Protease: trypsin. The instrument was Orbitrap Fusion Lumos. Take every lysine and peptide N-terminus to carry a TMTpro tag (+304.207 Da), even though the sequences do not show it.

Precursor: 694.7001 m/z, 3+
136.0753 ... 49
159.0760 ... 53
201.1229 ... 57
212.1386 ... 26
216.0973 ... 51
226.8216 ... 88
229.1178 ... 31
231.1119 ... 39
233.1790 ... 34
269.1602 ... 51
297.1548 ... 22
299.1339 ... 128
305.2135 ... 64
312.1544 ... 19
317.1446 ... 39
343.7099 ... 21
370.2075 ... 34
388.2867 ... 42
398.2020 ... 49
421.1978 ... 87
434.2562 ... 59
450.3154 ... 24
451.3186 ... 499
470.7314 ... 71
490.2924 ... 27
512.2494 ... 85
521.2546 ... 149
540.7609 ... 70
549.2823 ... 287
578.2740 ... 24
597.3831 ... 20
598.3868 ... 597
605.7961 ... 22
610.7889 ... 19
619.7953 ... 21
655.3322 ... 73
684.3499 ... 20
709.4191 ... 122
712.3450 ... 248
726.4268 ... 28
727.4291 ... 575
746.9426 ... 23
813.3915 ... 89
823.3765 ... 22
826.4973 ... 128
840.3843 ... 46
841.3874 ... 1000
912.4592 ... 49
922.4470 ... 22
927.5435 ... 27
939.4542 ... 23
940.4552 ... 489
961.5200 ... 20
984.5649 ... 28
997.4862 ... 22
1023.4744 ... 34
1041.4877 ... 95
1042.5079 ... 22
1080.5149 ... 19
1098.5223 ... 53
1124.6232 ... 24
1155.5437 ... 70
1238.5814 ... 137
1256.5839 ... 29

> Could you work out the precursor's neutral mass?
Take the m/z, subtract 1.00728, multiply what remains by 3, and you get 2081.078 Da.

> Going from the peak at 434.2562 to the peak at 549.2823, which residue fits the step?
The step is 115.0261; aspartate (D) has residue mass 115.0269 and matches it.

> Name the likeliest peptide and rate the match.
EDYEVTGGTVEFK (prob. 99%)

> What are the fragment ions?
{"y1": 451.3186, "y2": 598.3868, "y3": 727.4291, "y4": 826.4973, "y5": 927.5435, "y6": 984.5649, "b1": 434.2562, "b2": 549.2823, "b3": 712.3450, "b4": 841.3874, "b5": 940.4552, "b7": 1098.5223, "b8": 1155.5437, "b9": 1256.5839, "y3-H2O": 709.4191, "y8-H2O": 1124.6232, "b4-H2O": 823.3765, "b5-H2O": 922.4470, "b7-H2O": 1080.5149, "b9-H2O": 1238.5814, "a3": 684.3499, "a4": 813.3915, "a5": 912.4592, "internal TG": 159.0760, "internal VT": 201.1229, "internal TGG": 216.0973, "internal EV": 229.1178, "internal TGGT": 317.1446, "Y immonium": 136.0753, "intact tag": 305.2135}